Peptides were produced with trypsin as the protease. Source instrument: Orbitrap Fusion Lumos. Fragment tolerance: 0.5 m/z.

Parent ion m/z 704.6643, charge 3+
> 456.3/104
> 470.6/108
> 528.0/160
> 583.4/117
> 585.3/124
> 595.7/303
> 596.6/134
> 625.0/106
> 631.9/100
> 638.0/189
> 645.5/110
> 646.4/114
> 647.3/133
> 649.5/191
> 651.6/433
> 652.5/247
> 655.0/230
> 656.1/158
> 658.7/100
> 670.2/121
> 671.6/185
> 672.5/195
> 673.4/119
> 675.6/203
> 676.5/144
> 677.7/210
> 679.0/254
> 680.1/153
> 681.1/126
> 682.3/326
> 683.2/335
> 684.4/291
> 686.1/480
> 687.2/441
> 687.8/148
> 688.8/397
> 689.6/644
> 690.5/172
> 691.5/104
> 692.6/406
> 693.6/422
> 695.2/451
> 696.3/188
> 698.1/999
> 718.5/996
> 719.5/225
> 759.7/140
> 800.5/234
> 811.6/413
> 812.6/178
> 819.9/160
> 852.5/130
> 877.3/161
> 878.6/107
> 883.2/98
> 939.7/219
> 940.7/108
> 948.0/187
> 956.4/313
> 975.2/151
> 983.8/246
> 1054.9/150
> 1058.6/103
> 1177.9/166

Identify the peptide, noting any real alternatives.
SNGTDKDPNEDKTDYTIAK, almost certain, 99%

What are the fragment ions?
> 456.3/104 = unknown
> 470.6/108 = y8^2
> 528.0/160 = y9^2
> 583.4/117 = unknown
> 585.3/124 = b6-H2O or y15^3
> 595.7/303 = y5
> 596.6/134 = y5 isotope
> 625.0/106 = unknown
> 631.9/100 = unknown
> 638.0/189 = unknown
> 645.5/110 = unknown
> 646.4/114 = unknown
> 647.3/133 = unknown
> 649.5/191 = y11^2
> 651.6/433 = b12^2
> 652.5/247 = unknown
> 655.0/230 = unknown
> 656.1/158 = unknown
> 658.7/100 = unknown
> 670.2/121 = unknown
> 671.6/185 = unknown
> 672.5/195 = unknown
> 673.4/119 = unknown
> 675.6/203 = unknown
> 676.5/144 = unknown
> 677.7/210 = unknown
> 679.0/254 = unknown
> 680.1/153 = unknown
> 681.1/126 = unknown
> 682.3/326 = unknown
> 683.2/335 = unknown
> 684.4/291 = unknown
> 686.1/480 = unknown
> 687.2/441 = unknown
> 687.8/148 = unknown
> 688.8/397 = unknown
> 689.6/644 = unknown
> 690.5/172 = unknown
> 691.5/104 = unknown
> 692.6/406 = unknown
> 693.6/422 = unknown
> 695.2/451 = unknown
> 696.3/188 = unknown
> 698.1/999 = y12^2
> 718.5/996 = b7
> 719.5/225 = b7 isotope
> 759.7/140 = b14^2
> 800.5/234 = unknown
> 811.6/413 = y7
> 812.6/178 = y7 isotope
> 819.9/160 = unknown
> 852.5/130 = unknown
> 877.3/161 = y15^2
> 878.6/107 = unknown
> 883.2/98 = unknown
> 939.7/219 = y8
> 940.7/108 = y8 isotope
> 948.0/187 = unknown
> 956.4/313 = y17^2
> 975.2/151 = unknown
> 983.8/246 = b18^2
> 1054.9/150 = y9
> 1058.6/103 = b10
> 1177.9/166 = unknown

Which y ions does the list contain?
y5, y7, y8, y9, y11, y12, y15 and y17.

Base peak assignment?
Ion: y12^2. m/z: 698.1. Corresponds to the last 12 residues (PNEDKTDYTIAK), charge 2+.

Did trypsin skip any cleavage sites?
The sequence shows 2: after K6 and K12.